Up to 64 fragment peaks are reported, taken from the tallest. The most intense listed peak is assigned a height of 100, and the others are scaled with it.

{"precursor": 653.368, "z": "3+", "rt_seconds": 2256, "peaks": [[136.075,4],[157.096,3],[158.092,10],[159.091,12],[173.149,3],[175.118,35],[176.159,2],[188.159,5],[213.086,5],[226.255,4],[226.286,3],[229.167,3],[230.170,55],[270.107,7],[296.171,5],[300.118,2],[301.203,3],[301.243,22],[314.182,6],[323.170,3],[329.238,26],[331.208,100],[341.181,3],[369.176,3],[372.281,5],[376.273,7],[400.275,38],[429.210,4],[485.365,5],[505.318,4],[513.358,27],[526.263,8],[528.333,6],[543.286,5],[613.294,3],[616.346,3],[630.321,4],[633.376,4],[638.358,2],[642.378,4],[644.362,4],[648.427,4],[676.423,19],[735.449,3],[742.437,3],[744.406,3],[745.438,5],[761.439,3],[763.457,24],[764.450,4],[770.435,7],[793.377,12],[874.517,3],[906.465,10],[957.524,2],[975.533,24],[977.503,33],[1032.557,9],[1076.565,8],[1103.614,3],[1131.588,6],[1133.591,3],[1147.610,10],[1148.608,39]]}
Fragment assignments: imm. W at 159.091, tag ion at 230.170, b1 at 301.203, a2 at 372.281, y1 at 376.273, b2 at 400.275, y2 at 505.318, b3 at 528.333, y3-NH3 at 616.346, y3 at 633.376, b4 at 642.378, a5 at 742.437, y4-NH3 at 744.406, y4 at 761.439, b5 at 770.435, y5 at 874.517
Hits:
1) (+229.16)-AVQNQWQLQQEK(+229.16)	90%
Mods: a TMT 6/10/11-plex tag on the N-terminus and a TMT 6/10/11-plex tag on K12
Chemical formula: C81[13C]8H142N22[15N]2O25
Backbone bonds with an ion: 10 of 11
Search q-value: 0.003
Protein: Outer kinetochore KNL1 complex subunit ZWINT (ZWINT, O95229)
Taxon: Homo sapiens

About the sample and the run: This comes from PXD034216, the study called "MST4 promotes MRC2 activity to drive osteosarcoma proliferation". Organism: Homo sapiens. Conditions of this sample: strain: SaOS-2; material: osteosarcoma cells; tmt mix: MST4 overexpression and empty vector control, three replicates each. Cleavage enzyme: trypsin. These are HCD spectra acquired on Orbitrap Fusion.